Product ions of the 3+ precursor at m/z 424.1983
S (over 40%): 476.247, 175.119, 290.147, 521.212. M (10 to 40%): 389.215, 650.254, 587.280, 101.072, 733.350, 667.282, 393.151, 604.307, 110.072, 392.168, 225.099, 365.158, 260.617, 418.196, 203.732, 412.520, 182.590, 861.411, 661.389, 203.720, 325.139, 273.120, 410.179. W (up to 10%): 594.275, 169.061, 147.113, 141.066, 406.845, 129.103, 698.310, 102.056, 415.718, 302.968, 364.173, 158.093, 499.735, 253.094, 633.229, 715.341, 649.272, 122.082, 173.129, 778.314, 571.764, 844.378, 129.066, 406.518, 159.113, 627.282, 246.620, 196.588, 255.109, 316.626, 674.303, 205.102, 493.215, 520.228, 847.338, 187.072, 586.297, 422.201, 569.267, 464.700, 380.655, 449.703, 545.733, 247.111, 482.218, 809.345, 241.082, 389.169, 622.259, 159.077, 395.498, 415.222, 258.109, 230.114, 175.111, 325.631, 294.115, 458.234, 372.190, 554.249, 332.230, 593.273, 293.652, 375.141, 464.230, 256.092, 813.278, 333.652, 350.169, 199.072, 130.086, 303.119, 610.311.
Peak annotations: 101.072 -> a1+ | 102.056 -> Imm-E | 110.072 -> Imm-H | 158.093 -> a2+ | 169.061 -> b2-NH3+ | 175.119 -> y1+ | 196.588 -> b4-H2O++ | 225.099 -> int. SH | 230.114 -> y4-NH3++ | 255.109 -> b3-H2O+ | 256.092 -> b3-NH3+ | 258.109 -> int. QE | 260.617 -> b5-H2O++ | 273.120 -> b3+ | 290.147 -> y2+ | 293.652 -> y5-H2O++ | 325.139 -> b6-H2O++ | 325.631 -> b6-NH3++ | 372.190 -> y3-NH3+ | 389.169 -> b7-H2O++ | 389.215 -> y3+ | 392.168 -> b4-H2O+ | 393.151 -> b4-NH3+ | 410.179 -> b4+ | 418.196 -> p-H2O+++ | 422.201 -> y7-H2O++ | 458.234 -> y4-H2O+ | 476.247 -> y4+ | 482.218 -> b9-H2O++ | 499.735 -> y8++ | 520.228 -> b5-H2O+ | 521.212 -> b5-NH3+ | 571.764 -> y10++ | 586.297 -> y5-H2O+ | 587.280 -> y5-NH3+ | 604.307 -> y5+ | 649.272 -> b6-H2O+ | 650.254 -> b6-NH3+ | 667.282 -> b6+ | 715.341 -> y6-H2O+ | 733.350 -> y6+ | 778.314 -> b7-NH3+ | 844.378 -> y7-NH3+ | 861.411 -> y7+
Candidates, best first:
- QGSHQEQSVDR [99%]
Elemental formula: C49H79N19O21; Theoretical neutral mass: 1269.5698 Da; Backbone bonds with an ion: 9 of 10

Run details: The biological material was derived from Homo sapiens. Digestion of the proteins employed trypsin. Which fragmentation method? HCD.